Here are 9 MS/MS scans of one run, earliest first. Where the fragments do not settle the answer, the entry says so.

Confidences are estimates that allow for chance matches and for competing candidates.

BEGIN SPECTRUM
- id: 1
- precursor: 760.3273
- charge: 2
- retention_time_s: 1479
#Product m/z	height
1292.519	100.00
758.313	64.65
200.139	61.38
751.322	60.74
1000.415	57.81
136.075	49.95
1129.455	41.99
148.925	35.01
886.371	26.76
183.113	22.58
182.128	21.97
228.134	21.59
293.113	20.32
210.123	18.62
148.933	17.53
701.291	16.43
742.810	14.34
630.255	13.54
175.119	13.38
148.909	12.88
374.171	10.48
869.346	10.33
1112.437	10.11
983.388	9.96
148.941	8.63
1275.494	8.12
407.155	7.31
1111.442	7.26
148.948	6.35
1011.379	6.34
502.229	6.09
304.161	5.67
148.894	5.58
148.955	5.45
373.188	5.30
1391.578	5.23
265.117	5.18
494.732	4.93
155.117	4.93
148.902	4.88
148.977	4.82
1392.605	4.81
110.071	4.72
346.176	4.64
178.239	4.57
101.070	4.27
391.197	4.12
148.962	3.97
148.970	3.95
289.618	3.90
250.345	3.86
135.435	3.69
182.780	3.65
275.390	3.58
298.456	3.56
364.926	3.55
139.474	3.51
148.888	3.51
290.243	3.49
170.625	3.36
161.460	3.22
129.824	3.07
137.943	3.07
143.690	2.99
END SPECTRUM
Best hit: QVYENQGAM[Dioxidation]YER [0.90]
Peak identities: 1292.519 -> y10; 758.313 -> y6; 200.139 -> a2; 751.322 -> parent-H2O²⁺; 1000.415 -> y8; 136.075 -> Y immonium; 1129.455 -> y9; 886.371 -> y7; 228.134 -> b2; 293.113 -> int(YE); 210.123 -> b2-H2O; 701.291 -> y5; 630.255 -> y4; 175.119 -> y1; 374.171 -> b3-NH3; 869.346 -> y7-NH3; 1112.437 -> y9-NH3; 983.388 -> y8-NH3; 1275.494 -> y10-NH3; 407.155 -> int(YEN); 1111.442 -> y9-H2O; 502.229 -> b4-H2O; 304.161 -> y2; 373.188 -> b3-H2O; 1391.578 -> y11; 265.117 -> int(YE-CO); 101.070 -> a1; 391.197 -> b3

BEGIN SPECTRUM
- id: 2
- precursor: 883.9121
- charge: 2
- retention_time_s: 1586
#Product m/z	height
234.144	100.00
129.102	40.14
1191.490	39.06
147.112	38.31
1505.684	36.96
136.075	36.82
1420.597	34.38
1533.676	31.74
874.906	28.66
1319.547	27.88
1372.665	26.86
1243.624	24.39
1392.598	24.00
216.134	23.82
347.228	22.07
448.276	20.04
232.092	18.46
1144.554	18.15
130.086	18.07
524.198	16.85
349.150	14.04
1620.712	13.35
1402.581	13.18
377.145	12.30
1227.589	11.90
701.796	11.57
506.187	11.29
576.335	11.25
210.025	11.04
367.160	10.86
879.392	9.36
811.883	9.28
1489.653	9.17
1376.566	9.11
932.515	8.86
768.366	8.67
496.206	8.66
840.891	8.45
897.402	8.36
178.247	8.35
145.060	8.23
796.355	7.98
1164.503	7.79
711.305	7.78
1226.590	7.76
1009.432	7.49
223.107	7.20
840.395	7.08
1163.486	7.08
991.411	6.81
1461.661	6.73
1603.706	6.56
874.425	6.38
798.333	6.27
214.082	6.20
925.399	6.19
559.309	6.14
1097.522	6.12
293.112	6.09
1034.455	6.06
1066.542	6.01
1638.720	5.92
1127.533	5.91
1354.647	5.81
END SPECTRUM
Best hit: SGSYEVN[Ammonia-loss]DRAEQTLSK [0.75]
Peak identities: 234.144 -> y2; 129.102 -> y1-H2O; 1191.490 -> b11; 147.112 -> y1; 1505.684 -> a14; 136.075 -> Y immonium; 1420.597 -> b13; 1533.676 -> b14; 874.906 -> parent-H2O²⁺; 1319.547 -> b12; 1372.665 -> y12; 1243.624 -> y11; 1392.598 -> a13; 216.134 -> y2-H2O; 347.228 -> y3; 448.276 -> y4; 232.092 -> b3; 1144.554 -> y10; 130.086 -> y1-NH3; 524.198 -> b5; 1620.712 -> b15; 1402.581 -> b13-H2O; 377.145 -> b4-H2O; 701.796 -> b13-H2O²⁺; 506.187 -> b5-H2O; 576.335 -> y5; 811.883 -> y14²⁺; 932.515 -> y8; 768.366 -> y13²⁺; 496.206 -> b9²⁺; 840.891 -> y15²⁺ 13C; 145.060 -> b2; 1226.590 -> y11-NH3; 840.395 -> y15²⁺; 1163.486 -> a11; 991.411 -> b9; 214.082 -> b3-H2O; 559.309 -> y5-NH3; 293.112 -> int(YE); 1127.533 -> y10-NH3; 1354.647 -> y12-H2O

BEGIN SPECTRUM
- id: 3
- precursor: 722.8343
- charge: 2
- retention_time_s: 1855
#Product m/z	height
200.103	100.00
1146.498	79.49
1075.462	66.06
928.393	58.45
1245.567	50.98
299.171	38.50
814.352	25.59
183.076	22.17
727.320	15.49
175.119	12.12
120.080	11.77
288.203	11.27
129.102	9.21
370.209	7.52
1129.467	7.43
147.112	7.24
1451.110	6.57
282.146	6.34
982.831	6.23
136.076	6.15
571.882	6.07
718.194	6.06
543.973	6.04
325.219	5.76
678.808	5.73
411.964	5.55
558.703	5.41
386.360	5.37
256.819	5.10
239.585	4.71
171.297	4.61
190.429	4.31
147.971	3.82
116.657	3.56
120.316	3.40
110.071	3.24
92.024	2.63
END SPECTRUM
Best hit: AQVAFNSGNSMYR [0.99]
Peak identities: 200.103 -> b2; 1146.498 -> y10; 1075.462 -> y9; 928.393 -> y8; 1245.567 -> y11; 299.171 -> b3; 814.352 -> y7; 183.076 -> b2-NH3; 727.320 -> y6; 175.119 -> y1; 120.080 -> F immonium; 370.209 -> b4; 1129.467 -> y10-NH3; 282.146 -> b3-NH3; 136.076 -> Y immonium; 678.808 -> y12-NH3²⁺

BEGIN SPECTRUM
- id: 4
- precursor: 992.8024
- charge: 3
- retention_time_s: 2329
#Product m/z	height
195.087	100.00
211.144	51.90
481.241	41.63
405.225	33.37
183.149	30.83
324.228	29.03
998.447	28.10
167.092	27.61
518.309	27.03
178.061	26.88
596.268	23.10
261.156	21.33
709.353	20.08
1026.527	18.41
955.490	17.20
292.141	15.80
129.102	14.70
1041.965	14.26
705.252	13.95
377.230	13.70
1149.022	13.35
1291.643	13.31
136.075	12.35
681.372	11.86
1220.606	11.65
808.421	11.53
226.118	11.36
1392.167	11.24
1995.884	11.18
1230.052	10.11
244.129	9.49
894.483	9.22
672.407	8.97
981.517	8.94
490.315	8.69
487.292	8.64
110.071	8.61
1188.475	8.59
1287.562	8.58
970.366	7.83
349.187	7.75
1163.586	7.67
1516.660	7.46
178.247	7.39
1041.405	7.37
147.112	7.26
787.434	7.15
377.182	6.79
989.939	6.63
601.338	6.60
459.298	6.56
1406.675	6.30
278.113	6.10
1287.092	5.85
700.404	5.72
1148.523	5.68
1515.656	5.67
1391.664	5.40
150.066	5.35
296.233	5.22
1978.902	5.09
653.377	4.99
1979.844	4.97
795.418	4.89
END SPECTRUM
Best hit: GHPLIYGGVSP[Oxidation]GSM[Oxidation]GQDAGHAFVIDGYNK [0.70]
Peak identities: 195.087 -> b2; 211.144 -> int(PL); 481.241 -> y4; 405.225 -> b4; 183.149 -> int(PL-CO); 324.228 -> int(PLI); 998.447 -> y19²⁺; 167.092 -> a2; 518.309 -> b5; 596.268 -> y5; 261.156 -> y2; 709.353 -> y6; 1026.527 -> y9; 955.490 -> y8; 292.141 -> b3; 129.102 -> y1-H2O; 1041.965 -> y20²⁺; 377.230 -> a4; 1149.022 -> y23²⁺ 13C; 1291.643 -> y12; 136.075 -> Y immonium; 681.372 -> b6; 1220.606 -> y11; 808.421 -> y7; 1392.167 -> y27²⁺ 13C; 1995.884 -> y19; 1230.052 -> y24²⁺; 244.129 -> y2-NH3; 894.483 -> b9; 981.517 -> b10; 490.315 -> a5; 487.292 -> int(PLIY); 110.071 -> H immonium; 1163.586 -> y10; 147.112 -> y1; 377.182 -> int(YGGV); 989.939 -> y19-NH3²⁺; 601.338 -> int(PLIYGG); 1406.675 -> y13; 278.113 -> int(YN); 1148.523 -> y23²⁺; 1391.664 -> y27²⁺; 653.377 -> a6; 795.418 -> b8

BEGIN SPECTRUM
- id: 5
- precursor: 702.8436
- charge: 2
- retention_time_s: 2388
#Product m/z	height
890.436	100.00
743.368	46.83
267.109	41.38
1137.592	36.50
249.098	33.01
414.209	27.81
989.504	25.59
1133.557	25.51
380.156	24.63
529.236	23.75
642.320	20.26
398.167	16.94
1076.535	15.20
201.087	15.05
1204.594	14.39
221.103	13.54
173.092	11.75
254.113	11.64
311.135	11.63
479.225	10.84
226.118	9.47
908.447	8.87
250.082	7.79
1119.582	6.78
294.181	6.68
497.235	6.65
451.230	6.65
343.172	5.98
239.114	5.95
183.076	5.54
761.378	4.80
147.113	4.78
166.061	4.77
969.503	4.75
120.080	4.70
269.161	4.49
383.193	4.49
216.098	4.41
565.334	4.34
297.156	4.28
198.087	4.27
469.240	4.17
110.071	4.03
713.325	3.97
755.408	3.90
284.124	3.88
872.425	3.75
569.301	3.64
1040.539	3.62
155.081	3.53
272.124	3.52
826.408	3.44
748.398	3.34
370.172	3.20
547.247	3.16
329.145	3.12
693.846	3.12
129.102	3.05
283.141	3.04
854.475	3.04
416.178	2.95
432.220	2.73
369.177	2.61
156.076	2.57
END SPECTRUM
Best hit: no confident match

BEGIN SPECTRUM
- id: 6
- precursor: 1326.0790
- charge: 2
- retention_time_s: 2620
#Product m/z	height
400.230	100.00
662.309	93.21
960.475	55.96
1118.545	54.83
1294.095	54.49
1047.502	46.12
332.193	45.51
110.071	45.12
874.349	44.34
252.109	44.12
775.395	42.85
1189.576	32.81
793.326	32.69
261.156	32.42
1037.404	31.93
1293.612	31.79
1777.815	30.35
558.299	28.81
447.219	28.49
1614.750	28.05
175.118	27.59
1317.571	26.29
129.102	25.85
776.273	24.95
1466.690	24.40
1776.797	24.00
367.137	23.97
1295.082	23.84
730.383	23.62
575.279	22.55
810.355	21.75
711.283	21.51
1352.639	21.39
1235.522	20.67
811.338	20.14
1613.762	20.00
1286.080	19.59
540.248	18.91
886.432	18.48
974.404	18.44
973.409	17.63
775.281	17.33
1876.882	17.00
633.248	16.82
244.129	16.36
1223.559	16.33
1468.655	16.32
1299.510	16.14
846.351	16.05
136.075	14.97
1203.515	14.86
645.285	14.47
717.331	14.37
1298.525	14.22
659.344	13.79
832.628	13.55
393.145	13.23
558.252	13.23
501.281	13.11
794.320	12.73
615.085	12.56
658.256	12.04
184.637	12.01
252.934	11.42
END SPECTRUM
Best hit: HNDM[Oxidation]FNVYFN[Deamidated]YAASGQISQDANK [0.50] or HNDM[Oxidation]FNVYFNYAASGQISQDANK isolated at M+1 [0.40]
Either deamidation, or the instrument picked a heavier isotope.
Peak identities (top candidate): 662.309 -> y6; 960.475 -> y9; 1118.545 -> y11; 1047.502 -> y10; 332.193 -> y3; 110.071 -> H immonium; 874.349 -> b7; 252.109 -> b2; 775.395 -> y7; 1189.576 -> y12; 261.156 -> y2; 1037.404 -> b8; 1777.815 -> y16; 447.219 -> y4; 1614.750 -> y15; 1317.571 -> parent-NH3²⁺; 129.102 -> y1-H2O; 367.137 -> b3; 575.279 -> y5; 810.355 -> b7-CH4SO; 711.283 -> b6-CH4SO; 1352.639 -> y13; 886.432 -> y8-NH3; 974.404 -> b8-CH4SO 13C; 973.409 -> b8-CH4SO; 775.281 -> b6; 1876.882 -> y17; 244.129 -> y2-NH3; 1299.510 -> b10; 846.351 -> b14²⁺; 136.075 -> Y immonium; 645.285 -> y6-NH3; 558.252 -> y5-NH3; 794.320 -> b13-NH3²⁺

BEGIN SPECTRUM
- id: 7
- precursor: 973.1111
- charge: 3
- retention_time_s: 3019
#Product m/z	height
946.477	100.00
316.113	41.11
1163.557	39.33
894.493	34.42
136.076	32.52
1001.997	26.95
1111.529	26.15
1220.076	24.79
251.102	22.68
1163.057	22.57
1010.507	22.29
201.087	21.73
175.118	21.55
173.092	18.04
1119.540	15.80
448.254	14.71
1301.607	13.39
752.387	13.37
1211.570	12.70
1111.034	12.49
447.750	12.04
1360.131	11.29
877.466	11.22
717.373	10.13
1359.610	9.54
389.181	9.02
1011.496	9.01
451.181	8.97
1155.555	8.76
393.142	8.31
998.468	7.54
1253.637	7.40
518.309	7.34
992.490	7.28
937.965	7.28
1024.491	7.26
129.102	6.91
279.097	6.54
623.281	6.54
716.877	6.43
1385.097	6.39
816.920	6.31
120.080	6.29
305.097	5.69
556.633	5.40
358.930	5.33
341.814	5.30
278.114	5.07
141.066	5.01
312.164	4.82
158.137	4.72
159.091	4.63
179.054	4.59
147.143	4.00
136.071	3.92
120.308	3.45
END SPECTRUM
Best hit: AEDYNSW[Dioxidation]QPYQAYFLDGRYPFVR [0.90]
Peak identities: 946.477 -> y15²⁺; 316.113 -> b3; 1163.557 -> y18²⁺ 13C; 894.493 -> y7; 136.076 -> Y immonium; 1001.997 -> y16-NH3²⁺; 1111.529 -> y17-NH3²⁺ 13C; 1220.076 -> y19²⁺; 251.102 -> int(DY-CO); 1163.057 -> y18²⁺; 1010.507 -> y16²⁺; 201.087 -> b2; 175.118 -> y1; 173.092 -> a2; 1119.540 -> y17²⁺; 1301.607 -> y20²⁺; 752.387 -> y12²⁺; 1211.570 -> y19-NH3²⁺; 1111.034 -> y17-NH3²⁺; 447.750 -> y7²⁺; 877.466 -> y7-NH3; 717.373 -> y11²⁺ 13C; 389.181 -> int(QPY); 393.142 -> int(DYN); 518.309 -> y4; 992.490 -> y8-NH3; 937.965 -> y15-NH3²⁺; 279.097 -> int(DY); 623.281 -> int(PYQAY); 716.877 -> y11²⁺; 120.080 -> F immonium; 278.114 -> int(YN); 159.091 -> W immonium

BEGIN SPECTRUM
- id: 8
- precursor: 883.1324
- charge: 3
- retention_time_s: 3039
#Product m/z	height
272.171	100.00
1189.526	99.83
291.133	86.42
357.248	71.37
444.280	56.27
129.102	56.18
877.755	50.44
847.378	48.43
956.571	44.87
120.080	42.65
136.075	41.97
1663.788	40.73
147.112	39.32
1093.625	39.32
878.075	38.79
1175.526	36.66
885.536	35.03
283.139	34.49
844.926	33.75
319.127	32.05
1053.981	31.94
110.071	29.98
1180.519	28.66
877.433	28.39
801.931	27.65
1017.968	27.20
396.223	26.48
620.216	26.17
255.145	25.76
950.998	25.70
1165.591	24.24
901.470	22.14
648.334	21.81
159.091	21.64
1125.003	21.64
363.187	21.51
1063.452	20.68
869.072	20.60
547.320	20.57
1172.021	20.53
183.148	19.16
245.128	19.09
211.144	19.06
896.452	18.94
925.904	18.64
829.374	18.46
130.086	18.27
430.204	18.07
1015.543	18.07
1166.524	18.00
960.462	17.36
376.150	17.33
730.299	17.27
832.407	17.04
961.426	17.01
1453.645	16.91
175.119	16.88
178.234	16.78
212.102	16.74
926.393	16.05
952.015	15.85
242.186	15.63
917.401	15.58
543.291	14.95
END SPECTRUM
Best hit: FPNAIVTIKPIN[Deamidated]GGESFNVWVSEK [0.75] or FPNAIVTIKPINGGESFN[Deamidated]VWVSEK [0.10]
Too few site-determining ions to place the modification firmly.
Peak identities (top candidate): 129.102 -> y1-H2O; 120.080 -> F immonium; 1663.788 -> y15; 147.112 -> y1; 950.998 -> b18²⁺; 648.334 -> y5; 159.091 -> W immonium; 363.187 -> y3; 245.128 -> b2; 896.452 -> y16²⁺; 130.086 -> y1-NH3; 430.204 -> b4; 832.407 -> y15²⁺; 1453.645 -> y13; 543.291 -> b5

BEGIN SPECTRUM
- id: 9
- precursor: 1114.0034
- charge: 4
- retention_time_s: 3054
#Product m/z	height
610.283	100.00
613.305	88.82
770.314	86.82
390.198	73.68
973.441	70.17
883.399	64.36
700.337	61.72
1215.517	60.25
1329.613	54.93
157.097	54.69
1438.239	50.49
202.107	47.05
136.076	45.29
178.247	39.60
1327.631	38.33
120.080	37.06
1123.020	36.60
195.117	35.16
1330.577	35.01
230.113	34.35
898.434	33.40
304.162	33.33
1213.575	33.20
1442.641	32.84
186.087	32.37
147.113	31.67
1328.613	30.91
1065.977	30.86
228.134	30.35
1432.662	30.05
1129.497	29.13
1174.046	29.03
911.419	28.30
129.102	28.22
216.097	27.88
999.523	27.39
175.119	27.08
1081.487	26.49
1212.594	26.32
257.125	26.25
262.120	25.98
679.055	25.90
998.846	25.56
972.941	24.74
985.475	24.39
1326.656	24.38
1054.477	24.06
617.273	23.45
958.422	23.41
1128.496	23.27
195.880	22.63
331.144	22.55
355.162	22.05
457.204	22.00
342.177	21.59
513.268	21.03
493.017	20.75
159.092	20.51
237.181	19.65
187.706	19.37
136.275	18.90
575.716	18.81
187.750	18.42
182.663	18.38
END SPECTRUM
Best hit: RVGANDSPTSQVDNDNKYWIAQGQAM[Oxidation]FNLSNMLC[Carbamidomethyl]GYNEK isolated at M+1 [0.90]
Peak identities: 610.283 -> y5; 613.305 -> b6; 770.314 -> y6; 390.198 -> y3; 973.441 -> b18-NH3²⁺ 13C; 883.399 -> y7; 700.337 -> b7; 1215.517 -> y10; 1329.613 -> y11 13C; 157.097 -> int(VG); 136.076 -> Y immonium; 1327.631 -> b13; 120.080 -> b2-NH3²⁺; 898.434 -> b9; 1442.641 -> y12; 186.087 -> int(AN); 147.113 -> y1; 1328.613 -> y11; 1065.977 -> b19-NH3²⁺; 228.134 -> int(QV); 1432.662 -> y38³⁺; 1129.497 -> y9 13C; 129.102 -> y1-H2O; 216.097 -> int(SQ); 1212.594 -> b12; 257.125 -> int(AQG); 262.120 -> int(FN); 972.941 -> b18-NH3²⁺; 985.475 -> b10; 1128.496 -> y9; 331.144 -> int(LC[Carbamidomethyl]G); 457.204 -> int(QVDN); 342.177 -> int(VGAN); 513.268 -> int(PTSQV); 159.092 -> W immonium

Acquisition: The sample was sourced from Prevotella intermedia ATCC 25611 = DSM 20706. Sample details: strain: ATCC 25611. The proteins underwent trypsin digestion. Source instrument: Orbitrap Fusion Lumos.